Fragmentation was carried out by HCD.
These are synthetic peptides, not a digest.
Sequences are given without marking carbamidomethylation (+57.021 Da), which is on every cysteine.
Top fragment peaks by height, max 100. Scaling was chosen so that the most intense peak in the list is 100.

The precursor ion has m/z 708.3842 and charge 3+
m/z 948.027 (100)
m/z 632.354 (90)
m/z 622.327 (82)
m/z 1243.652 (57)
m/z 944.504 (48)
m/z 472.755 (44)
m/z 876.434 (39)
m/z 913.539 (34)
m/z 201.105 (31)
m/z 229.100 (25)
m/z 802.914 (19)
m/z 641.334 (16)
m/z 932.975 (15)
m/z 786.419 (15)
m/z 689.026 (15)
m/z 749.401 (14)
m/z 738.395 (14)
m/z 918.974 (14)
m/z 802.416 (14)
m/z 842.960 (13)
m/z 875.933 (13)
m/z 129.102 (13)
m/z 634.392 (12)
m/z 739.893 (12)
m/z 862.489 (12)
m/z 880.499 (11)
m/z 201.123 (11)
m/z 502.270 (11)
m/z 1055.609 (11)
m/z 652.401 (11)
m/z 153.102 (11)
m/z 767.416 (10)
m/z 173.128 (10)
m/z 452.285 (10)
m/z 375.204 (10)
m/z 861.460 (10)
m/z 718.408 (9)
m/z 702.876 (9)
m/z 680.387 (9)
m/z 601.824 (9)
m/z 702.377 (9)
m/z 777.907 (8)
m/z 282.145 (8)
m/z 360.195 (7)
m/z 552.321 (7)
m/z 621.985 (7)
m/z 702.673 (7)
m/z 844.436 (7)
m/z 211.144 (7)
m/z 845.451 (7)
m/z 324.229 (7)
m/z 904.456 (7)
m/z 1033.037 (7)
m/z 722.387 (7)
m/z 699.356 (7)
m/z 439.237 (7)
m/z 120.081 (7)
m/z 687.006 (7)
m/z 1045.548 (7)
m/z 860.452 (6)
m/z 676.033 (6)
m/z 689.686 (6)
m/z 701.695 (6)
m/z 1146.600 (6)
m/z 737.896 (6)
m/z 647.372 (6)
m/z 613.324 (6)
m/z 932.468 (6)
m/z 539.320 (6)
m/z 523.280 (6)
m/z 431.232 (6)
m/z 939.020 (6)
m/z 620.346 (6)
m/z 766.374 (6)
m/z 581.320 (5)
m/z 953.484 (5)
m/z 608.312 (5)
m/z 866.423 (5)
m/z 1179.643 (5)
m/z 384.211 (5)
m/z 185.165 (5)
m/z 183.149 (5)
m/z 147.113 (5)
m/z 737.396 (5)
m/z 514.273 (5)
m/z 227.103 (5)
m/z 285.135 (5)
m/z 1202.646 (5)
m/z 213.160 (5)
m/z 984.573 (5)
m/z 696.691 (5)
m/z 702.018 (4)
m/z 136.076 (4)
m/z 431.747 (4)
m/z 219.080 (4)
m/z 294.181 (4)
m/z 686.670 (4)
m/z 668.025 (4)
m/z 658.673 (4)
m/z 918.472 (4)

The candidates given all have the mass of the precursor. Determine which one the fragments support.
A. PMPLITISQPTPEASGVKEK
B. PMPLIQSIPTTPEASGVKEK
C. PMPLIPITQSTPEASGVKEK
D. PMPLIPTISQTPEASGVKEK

Answer: B

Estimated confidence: 99%
Peak labels: [(948.03, "y18^2+"), (632.35, "y18^3+"), (622.33, "y12^2+"), (1243.65, "y12"), (944.50, "y9"), (472.76, "y9^2+"), (201.11, "a2"), (229.10, "b2"), (786.42, "y15^2+"), (749.40, "b7-H2O"), (842.96, "y16^2+"), (129.10, "y1-H2O"), (862.49, "b8-H2O"), (880.50, "b8"), (201.12, "internal-SI"), (652.40, "internal-PLIQSI"), (767.42, "b7"), (173.13, "internal-SI-CO"), (452.29, "internal-PLIQ"), (718.41, "y7"), (702.38, "prec-H2O^3+"), (777.91, "y15-NH3^2+"), (552.32, "b5"), (211.14, "internal-PL"), (324.23, "internal-PLI"), (722.39, "y14^2+"), (439.24, "b4"), (1045.55, "y10"), (676.03, "y19^3+"), (1146.60, "y11"), (647.37, "y6"), (613.32, "y12-H2O^2+"), (539.32, "internal-PLIQS"), (523.28, "y10^2+"), (939.02, "y18-H2O^2+"), (1179.64, "b11"), (183.15, "internal-PL-CO"), (147.11, "y1"), (514.27, "y10-H2O^2+"), (227.10, "internal-PE")]